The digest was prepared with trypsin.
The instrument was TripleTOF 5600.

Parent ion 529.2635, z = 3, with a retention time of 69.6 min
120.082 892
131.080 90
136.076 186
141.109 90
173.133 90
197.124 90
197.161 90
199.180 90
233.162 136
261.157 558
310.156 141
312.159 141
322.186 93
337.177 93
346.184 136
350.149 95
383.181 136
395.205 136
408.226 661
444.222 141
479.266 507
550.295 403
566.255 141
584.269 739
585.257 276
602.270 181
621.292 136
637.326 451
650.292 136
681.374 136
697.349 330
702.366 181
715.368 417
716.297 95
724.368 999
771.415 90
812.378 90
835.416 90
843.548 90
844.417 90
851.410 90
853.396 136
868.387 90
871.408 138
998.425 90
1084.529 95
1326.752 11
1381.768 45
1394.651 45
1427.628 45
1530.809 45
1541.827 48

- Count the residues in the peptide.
  Residue count: 16.

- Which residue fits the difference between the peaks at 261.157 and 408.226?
  That is a gap of 147.069, so it matches phenylalanine (F) (residue mass 147.068).

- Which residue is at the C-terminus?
  K, lysine.

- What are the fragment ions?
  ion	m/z
y3 +GGK	261.157
y3^2	131.080
y4 +F	408.226
y5 +A	479.266
y6 +A	550.295
y7 +S	637.326
y8 +S	724.368
b6	602.270
b7 +L	715.368
b3-17	312.159
b6-18	584.269
b6-17	585.257
b7-18	697.349
b8-18	844.417
immonium F	120.082

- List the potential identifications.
  1. QISASDLFSSAAFGGK 0.99

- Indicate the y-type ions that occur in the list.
  y3, y4, y5, y6, y7 and y8.